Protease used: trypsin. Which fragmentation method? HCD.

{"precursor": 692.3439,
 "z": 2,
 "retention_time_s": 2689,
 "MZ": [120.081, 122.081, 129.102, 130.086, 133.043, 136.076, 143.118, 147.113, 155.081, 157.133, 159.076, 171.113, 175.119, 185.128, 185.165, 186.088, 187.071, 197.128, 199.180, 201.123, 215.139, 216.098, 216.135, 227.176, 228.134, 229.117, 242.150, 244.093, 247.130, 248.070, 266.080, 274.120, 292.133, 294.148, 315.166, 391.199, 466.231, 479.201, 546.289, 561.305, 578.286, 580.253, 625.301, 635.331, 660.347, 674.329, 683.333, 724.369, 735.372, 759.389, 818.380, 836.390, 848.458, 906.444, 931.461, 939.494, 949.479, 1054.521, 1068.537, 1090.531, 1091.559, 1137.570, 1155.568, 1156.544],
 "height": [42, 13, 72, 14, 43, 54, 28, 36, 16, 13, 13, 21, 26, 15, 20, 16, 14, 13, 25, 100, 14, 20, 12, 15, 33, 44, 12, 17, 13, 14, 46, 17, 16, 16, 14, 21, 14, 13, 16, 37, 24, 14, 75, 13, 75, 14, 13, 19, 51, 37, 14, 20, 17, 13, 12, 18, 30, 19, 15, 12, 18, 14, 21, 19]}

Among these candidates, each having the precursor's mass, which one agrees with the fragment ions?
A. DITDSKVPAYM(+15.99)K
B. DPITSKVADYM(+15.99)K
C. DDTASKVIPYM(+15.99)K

A: DITDSKVPAYM(+15.99)K.

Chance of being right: 99%
Marked peaks:
mz,ion
129.10,y1-18
130.09,y1-17
136.08,Y immonium
147.11,y1
201.12,a2
229.12,b2
294.15,y2
546.29,y10-64^2
561.31,y5-64
578.29,y10^2
625.30,y5
660.35,prec-64^2
683.33,prec-18^2
724.37,y6
759.39,b7
939.49,y8
1054.52,y9
1090.53,b10
1137.57,y10-18
1155.57,y10